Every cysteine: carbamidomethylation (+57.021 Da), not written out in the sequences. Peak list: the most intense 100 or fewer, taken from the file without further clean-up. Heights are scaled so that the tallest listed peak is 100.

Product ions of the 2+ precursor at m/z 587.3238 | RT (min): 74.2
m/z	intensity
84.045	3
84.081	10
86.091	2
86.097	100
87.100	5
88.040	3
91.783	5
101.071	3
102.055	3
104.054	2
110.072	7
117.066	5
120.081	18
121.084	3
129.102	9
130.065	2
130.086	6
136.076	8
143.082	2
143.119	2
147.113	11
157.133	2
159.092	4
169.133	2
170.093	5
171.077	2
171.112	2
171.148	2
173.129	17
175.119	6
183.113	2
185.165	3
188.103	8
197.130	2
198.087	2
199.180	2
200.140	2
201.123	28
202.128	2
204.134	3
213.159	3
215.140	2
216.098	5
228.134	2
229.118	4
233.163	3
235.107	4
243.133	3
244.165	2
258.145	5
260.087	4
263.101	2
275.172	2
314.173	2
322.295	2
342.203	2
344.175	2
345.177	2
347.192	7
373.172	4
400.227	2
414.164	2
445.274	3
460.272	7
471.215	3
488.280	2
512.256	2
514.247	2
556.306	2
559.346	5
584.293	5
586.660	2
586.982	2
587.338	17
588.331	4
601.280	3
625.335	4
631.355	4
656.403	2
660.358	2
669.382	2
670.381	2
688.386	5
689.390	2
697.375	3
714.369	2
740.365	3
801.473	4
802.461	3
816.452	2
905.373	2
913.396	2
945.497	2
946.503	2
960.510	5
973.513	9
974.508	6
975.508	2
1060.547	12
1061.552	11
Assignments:
- y_1 +K, 147.113
- y_3 +AE, 347.192
- y_4 +L, 460.272
- y_5 +V, 559.346
- y_6 +E, 688.386
- y_7 +L, 801.473
- y_9 +GD, 973.513
- y_10 +S, 1060.547
- b_2 +IS, 201.123
- b_3 +G, 258.145
- b_4 +D, 373.172
- b_7 +LEV, 714.369
- y_1-H2O, 129.102
- y_1-NH3, 130.086
- b_2-H2O, 183.113
- a_2, 173.129
- a_4, 345.177
- internal VL-CO, 185.165
- internal VL, 213.159
- internal LE-CO, 215.140
- internal DL, 229.118
- internal LE, 243.133
- internal SGD, 260.087
- internal LAE, 314.173
- internal LEV, 342.203
- Imm-E-H2O, 84.045
- Imm-K-NH3, 84.081
- Imm-L/I, 86.097
- Imm-D, 88.040
- Imm-E, 102.055
- Imm-L/I+i, 87.100
- b_2+i, 202.128
- y_6+i, 689.390
- y_9+i, 974.508
- y_9+2i, 975.508
- y_10+i, 1061.552
Peptide: ISGDLEVLAEK
Assignment confidence: 0.99
Other candidates: none in contention
PTMs: none
Precursor error: +3.6 ppm
Matched intensity: 59%
Cleavages seen: 9 of 10
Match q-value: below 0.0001
Observed mass: 1172.633 Da

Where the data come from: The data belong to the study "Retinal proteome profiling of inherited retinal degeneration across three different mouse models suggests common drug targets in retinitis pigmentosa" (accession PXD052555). Sample: Mus musculus. Experimental condition: material: retina; genotype: wild type; health: healthy; time: postnatal day 38; setting: dark rearing to postnatal day 28, then cyclic light rearing for 9 days; sex: male. The peptides come from proteins digested with trypsin. The instrument was Q Exactive, and the fragmentation method was HCD.